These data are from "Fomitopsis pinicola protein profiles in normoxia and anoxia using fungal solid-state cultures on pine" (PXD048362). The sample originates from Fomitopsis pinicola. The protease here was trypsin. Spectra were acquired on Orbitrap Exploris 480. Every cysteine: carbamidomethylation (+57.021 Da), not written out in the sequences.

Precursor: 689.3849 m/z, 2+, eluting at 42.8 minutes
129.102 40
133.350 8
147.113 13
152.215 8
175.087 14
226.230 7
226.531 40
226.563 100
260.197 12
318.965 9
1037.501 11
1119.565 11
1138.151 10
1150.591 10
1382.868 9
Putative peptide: KVLEQYEEVLK - fairly high, 90%
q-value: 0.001
From protein: Uncharacterized protein (FOMPIDRAFT_1132135, S8DQM1)
Position in protein: 170-180
Observed mass: 1376.755 Da
Order not fixed by the main ion series: K1-V2, E4-V9
Fragment ions: 129.102 is y1-H2O, 147.113 is y1, 260.197 is y2, 1037.501 is y8, 1150.591 is y9